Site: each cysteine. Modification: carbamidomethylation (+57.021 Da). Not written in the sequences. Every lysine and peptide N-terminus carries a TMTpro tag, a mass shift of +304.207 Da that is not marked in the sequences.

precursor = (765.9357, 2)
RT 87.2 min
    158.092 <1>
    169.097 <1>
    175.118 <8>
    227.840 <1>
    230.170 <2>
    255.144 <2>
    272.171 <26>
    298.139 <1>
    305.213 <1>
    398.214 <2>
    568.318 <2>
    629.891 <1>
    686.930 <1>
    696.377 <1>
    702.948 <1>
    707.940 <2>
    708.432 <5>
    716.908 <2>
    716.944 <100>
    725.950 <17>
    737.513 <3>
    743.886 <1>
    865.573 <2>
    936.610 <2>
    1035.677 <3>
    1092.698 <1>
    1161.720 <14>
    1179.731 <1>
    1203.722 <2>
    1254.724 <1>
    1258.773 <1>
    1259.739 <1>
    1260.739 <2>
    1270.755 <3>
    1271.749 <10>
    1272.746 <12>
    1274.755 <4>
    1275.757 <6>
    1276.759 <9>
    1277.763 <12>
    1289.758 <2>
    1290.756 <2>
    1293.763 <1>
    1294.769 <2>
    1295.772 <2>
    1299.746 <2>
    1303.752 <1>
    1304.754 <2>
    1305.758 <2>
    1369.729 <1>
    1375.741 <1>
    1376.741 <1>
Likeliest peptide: KQAVGS[Phospho]PR 99%
Molecular formula: C51[13C]14H114N15[15N]4O20P
Calculated mass: 1529.8576 Da
Precursor mass error: -0.5 ppm
Share of listed intensity explained: 59%
Bond coverage: 7 of 7
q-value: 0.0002
Neutral mass: 1529.857 Da
Stretches of unproven order: none
Peak identities: 158.092 y1-NH3, 175.118 y1, 255.144 y2-NH3, 272.171 y2, 305.213 whole tag, 398.214 y4-H3PO4, 568.318 y6-H3PO4, 629.891 b7-H3PO4^2, 696.377 y7-H3PO4, 716.944 prec-H3PO4^2, 737.513 b1, 865.573 b2, 936.610 b3, 1035.677 b4, 1092.698 b5, 1161.720 b6-H3PO4, 1258.773 b7-H3PO4

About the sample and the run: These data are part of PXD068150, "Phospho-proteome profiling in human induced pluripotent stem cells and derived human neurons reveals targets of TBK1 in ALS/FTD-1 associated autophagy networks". organism=Homo sapiens. Proteins were proteolysed with trypsin. Fragmentation | HCD.